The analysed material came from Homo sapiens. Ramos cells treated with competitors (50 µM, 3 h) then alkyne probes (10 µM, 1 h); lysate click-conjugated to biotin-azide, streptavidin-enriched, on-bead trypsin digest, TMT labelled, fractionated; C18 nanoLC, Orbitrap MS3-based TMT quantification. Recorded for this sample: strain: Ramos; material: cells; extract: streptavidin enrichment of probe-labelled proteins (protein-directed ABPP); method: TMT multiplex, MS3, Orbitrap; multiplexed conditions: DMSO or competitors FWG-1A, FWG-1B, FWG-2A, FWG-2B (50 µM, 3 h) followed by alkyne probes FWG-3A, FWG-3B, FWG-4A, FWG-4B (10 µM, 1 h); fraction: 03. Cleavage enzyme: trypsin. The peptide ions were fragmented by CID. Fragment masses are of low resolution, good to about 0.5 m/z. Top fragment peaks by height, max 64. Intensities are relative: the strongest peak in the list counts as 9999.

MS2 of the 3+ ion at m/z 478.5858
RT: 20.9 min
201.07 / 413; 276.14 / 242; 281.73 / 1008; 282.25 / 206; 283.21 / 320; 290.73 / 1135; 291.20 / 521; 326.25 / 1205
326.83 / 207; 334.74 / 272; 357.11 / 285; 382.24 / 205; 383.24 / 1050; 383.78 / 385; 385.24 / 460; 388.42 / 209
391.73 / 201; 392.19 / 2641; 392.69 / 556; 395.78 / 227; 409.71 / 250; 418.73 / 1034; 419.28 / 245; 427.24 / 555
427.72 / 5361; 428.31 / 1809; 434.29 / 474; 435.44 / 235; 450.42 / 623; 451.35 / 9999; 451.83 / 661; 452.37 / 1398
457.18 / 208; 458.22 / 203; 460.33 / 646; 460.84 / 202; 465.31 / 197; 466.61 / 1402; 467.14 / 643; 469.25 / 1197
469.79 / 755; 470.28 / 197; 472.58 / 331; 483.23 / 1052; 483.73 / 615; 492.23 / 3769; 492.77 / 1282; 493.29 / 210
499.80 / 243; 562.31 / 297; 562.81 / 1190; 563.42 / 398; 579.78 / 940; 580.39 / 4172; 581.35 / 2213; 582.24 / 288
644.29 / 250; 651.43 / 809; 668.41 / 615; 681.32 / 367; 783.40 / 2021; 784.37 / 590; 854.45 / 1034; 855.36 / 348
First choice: (+304.21)-M(+15.99)EGSEEK(+304.21)
Probability correct: 0.80
Other contenders: anything else (0.20)
Measured neutral mass: 1432.736 Da
Annotation: 451.35 (y1), 580.39 (y2), 492.23 (b6++ or y6++), 290.73 (y2++), 854.45 (b5), 427.24 (y5++), 434.29 (y1-NH3), 855.36 (b5 13C)